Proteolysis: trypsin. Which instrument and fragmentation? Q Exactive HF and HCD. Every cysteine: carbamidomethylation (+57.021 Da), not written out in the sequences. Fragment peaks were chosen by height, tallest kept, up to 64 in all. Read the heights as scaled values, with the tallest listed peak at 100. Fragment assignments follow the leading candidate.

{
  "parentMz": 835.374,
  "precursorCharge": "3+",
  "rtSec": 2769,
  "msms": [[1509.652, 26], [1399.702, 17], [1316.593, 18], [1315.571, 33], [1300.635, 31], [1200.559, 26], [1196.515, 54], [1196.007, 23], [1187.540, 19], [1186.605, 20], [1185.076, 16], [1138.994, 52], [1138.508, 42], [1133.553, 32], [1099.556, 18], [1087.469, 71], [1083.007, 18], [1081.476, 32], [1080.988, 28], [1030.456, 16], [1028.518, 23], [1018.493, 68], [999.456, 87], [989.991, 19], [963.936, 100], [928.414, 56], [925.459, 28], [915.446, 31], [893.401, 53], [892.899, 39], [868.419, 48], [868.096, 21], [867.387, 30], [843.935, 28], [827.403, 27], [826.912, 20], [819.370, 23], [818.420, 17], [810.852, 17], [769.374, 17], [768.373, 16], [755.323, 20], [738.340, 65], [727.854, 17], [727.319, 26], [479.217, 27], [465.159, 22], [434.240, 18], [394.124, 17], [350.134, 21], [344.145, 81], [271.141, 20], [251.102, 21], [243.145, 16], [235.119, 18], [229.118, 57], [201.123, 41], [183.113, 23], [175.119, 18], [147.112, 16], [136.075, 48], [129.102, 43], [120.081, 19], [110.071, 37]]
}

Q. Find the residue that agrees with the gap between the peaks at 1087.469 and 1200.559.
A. The observed gap, 113.090, agrees with the residue mass of leucine or isoleucine (L/I), 113.084.

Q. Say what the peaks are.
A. 175.119 = y1, 434.240 = y4, 1030.456 = y8, 1087.469 = y9, 1200.559 = y10, 1315.571 = y11, 1509.652 = y13, 755.323 = y13^2, 892.899 = y15^2, 928.414 = y16^2, 963.936 = y17^2, 999.456 = y18^2, 1080.988 = y19^2, 1138.508 = y20^2, 1196.007 = y21^2, 229.118 = b2, 344.145 = b3, 867.387 = b8, 819.370 = b15^2, 810.852 = b15-17^2, 201.123 = a2, 350.134 = DYA internal, 394.124 = DDY internal, 110.071 = imm. H, 120.081 = imm. F, 136.075 = imm. Y, 893.401 = y15^2 isotope, 1196.515 = y21^2 isotope

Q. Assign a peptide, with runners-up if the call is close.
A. LDDYAAAFQGHDIGYCCLGTTR
Confidence: 99%